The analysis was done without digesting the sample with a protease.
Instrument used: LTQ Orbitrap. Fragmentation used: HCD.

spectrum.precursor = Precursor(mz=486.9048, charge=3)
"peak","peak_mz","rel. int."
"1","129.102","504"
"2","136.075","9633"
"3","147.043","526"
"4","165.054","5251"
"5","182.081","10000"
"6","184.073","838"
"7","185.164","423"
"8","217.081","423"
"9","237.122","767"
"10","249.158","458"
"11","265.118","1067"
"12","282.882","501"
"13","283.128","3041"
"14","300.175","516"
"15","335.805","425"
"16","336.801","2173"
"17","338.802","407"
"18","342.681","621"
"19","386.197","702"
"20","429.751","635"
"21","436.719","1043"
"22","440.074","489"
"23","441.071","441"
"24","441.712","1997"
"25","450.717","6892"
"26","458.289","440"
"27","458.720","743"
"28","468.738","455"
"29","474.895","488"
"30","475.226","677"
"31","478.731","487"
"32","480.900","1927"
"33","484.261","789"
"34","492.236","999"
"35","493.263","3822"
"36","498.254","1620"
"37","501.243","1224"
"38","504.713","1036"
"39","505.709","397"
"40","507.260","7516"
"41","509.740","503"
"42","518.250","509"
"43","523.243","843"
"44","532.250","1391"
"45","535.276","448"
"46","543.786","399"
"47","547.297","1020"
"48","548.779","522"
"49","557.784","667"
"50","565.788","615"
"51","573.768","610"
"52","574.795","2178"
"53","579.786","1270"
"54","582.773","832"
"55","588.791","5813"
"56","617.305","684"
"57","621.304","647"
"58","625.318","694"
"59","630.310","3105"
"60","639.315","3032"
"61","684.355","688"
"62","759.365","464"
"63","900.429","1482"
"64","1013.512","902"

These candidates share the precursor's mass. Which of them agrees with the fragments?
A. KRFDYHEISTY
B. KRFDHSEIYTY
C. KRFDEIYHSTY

Candidate B. Ion types: b and y; matched: 5 for A, 12 for B and 5 for C.

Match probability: 0.99
Interpreted peaks:
- y1, 182.081
- imm. Y, 136.075
- b8^2, 507.260
- b7^2, 450.717
- b9^2, 588.791
- b10-18^2, 630.310
- y2, 283.128
- b10^2, 639.315
- b7-18^2, 441.712
- precursor-18^3, 480.900
- b8-18^2, 498.254
- b7, 900.429
- b9-18^2, 579.786
- y2-18, 265.118
- b4, 547.297
- b8, 1013.512
- b6^2, 386.197
- b5, 684.355
- b5^2, 342.681
- internal SE, 217.081